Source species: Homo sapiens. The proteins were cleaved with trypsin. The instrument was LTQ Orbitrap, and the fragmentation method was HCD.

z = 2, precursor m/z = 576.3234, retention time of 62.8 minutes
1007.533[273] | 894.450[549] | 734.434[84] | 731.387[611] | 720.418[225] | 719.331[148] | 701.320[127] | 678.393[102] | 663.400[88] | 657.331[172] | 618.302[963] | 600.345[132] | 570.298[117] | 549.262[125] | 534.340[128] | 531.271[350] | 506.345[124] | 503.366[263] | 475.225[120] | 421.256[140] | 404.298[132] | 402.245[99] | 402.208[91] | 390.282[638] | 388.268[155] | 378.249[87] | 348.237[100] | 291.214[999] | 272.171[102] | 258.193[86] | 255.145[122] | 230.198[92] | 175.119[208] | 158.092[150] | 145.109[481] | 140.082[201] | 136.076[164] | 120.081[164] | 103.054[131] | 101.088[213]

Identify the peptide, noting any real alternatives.
[iTRAQ4plex]-IYISGMAPR (fairly confident, 90%) or [iTRAQ4plex]-LYMPDPK[iTRAQ4plex] (doubtful, 5%)
More than one peptide fits the precursor and some of the fragments.

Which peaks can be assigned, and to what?
imm. Y: 136.08
whole tag: 145.11
y1-NH3+: 158.09
y1+: 175.12
a1+: 230.20
y2-NH3+: 255.15
b1+: 258.19
y2+: 272.17
b2+: 421.26
a3+: 506.35
y5+: 531.27
b3+: 534.34
y6+: 618.30
b5+: 678.39
y7+: 731.39
y8+: 894.45

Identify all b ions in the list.
b1, b2, b3 and b5.

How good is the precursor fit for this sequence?
Calculated m/z 576.3218 implies an error of +2.8 ppm.